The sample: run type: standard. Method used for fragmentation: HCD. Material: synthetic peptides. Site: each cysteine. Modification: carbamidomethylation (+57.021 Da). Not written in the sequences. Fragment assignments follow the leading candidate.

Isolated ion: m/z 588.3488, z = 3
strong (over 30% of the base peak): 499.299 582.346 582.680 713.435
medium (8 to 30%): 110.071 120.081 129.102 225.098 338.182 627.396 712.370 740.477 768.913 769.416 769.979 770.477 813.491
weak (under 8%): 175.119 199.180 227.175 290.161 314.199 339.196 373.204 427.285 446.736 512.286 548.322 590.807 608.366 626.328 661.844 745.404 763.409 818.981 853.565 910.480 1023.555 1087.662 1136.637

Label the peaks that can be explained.
* 110.071 = Imm-H
* 120.081 = Imm-F
* 175.119 = y1
* 199.180 = LL-CO internal
* 225.098 = b2
* 227.175 = LL internal
* 314.199 = y5 2+
* 338.182 = b3
* 373.204 = b7-H2O 2+
* 427.285 = y7 2+
* 446.736 = b8-H2O 2+
* 499.299 = y4
* 512.286 = b9 2+
* 548.322 = b5
* 582.346 = p-H2O 3+
* 582.680 = p-NH3 3+
* 608.366 = y10 2+
* 627.396 = y5
* 713.435 = y12 2+
* 740.477 = y6
* 745.404 = b7-H2O
* 763.409 = b7
* 769.979 = y13 2+
* 770.477 = y13 2+ iso1
* 813.491 = y14 2+
* 853.565 = y7
* 910.480 = b8
* 1023.555 = b9
* 1087.662 = y9
* 1136.637 = b10

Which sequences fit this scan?
HSLPLQSFLLKPVQR (firm)

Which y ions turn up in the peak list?
y1, y4, y5, y6, y7, y9, y10, y12, y13 and y14.